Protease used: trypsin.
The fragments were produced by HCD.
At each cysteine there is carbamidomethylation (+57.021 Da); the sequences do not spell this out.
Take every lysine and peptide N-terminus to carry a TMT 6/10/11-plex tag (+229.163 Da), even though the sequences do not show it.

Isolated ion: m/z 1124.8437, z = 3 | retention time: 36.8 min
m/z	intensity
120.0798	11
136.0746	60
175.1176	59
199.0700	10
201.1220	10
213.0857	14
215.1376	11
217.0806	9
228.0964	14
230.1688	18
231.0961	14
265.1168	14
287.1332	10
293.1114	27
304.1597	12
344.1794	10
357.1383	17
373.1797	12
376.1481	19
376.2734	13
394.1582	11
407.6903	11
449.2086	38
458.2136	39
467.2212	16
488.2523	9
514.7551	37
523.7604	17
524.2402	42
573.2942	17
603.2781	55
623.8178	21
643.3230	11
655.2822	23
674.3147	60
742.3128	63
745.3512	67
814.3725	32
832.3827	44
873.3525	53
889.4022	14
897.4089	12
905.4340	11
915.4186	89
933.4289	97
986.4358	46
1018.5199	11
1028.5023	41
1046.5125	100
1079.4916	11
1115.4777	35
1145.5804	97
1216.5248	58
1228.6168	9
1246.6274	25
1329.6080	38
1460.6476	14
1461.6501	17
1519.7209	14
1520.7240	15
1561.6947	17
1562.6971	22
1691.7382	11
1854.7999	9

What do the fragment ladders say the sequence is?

The precursor sits at m/z 1124.8437 with charge 3+, so the neutral mass is 3371.509 Da.

Stepping through the y ions from the C-terminus, beginning from water plus a proton (19.018):
y1 175.1176: +156.0998 = R
y2 304.1597: +129.0421 = E
y3 467.2212: +163.0615 = Y
y4 524.2402: +57.0190 = G
y5 655.2822: +131.0420 = M
y6 742.3128: +87.0306 = S
y7 873.3525: +131.0397 = M
y8 986.4358: +113.0833 = L/I
y9 1115.4777: +129.0419 = E
y10 1216.5248: +101.0471 = T
y11 1329.6080: +113.0832 = L/I
y12 1460.6476: +131.0396 = M
y13 1561.6947: +101.0471 = T
What remains between the final y ion and the whole peptide (MH+)? 1810.82 = a gap (residues unknown)

Here is the b series, read from the N-terminus and starting from a proton (1.007):
b2 488.2523: +487.2450 = possibly E + E, after taking off the terminal +229.16
b3 603.2781: +115.0258 = D
b4 674.3147: +71.0366 = A
b5 745.3512: +71.0365 = A
b6 832.3827: +87.0315 = S
b7 933.4289: +101.0462 = T
b8 1046.5125: +113.0836 = L/I
b9 1145.5804: +99.0679 = V
b10 1246.6274: +101.0470 = T
b 1519.7209: +273.0935 = possibly S + W (order not shown)

Joining the ladders at b 1519.7209 and y 1561.6947: 292.11 = possibly E + Y (order not shown)

These steps get as far as {487.2450}DAASTLVT{273.0935}{292.11}TMLTELMSMGYER, leaving the gaps open. I and L are not distinguished.

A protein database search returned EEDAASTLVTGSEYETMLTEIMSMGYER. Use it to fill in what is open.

- [+229.1629]-EE: calculated 487.248, observed 487.2450
- GSE: calculated 273.096, observed 273.0935
- YE: calculated 292.106, observed 292.11
Whole peptide: calculated 3371.530 Da, measured 3371.509.

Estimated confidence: 99%
Marked peaks:
- immonium Y, 136.0746
- y1+, 175.1176
- internal SE-H2O, 199.0700
- internal VT, 201.1220
- internal ET-H2O, 213.0857
- internal TL, 215.1376
- internal SE, 217.0806
- tag ion, 230.1688
- internal ET, 231.0961
- internal EY-CO, 265.1168
- y2-NH3+, 287.1332
- internal EY, 293.1114
- y2+, 304.1597
- internal LTE, 344.1794
- internal YET-H2O, 376.1481
- internal YET, 394.1582
- y3-H2O+, 449.2086
- y3+, 467.2212
- b2+, 488.2523
- y4+, 524.2402
- b3+, 603.2781
- y5+, 655.2822
- b4+, 674.3147
- y6+, 742.3128
- b5+, 745.3512
- b6-H2O+, 814.3725
- b6+, 832.3827
- y7+, 873.3525
- a7+, 905.4340
- b7-H2O+, 915.4186
- b7+, 933.4289
- y8+, 986.4358
- a8+, 1018.5199
- b8-H2O+, 1028.5023
- b8+, 1046.5125
- y9+, 1115.4777
- b9+, 1145.5804
- y10+, 1216.5248
- b10-H2O+, 1228.6168
- b10+, 1246.6274
- y11+, 1329.6080
- y12+, 1460.6476
- y12+ isotope, 1461.6501
- b13+, 1519.7209
- b13+ isotope, 1520.7240
- y13+, 1561.6947
- y13+ isotope, 1562.6971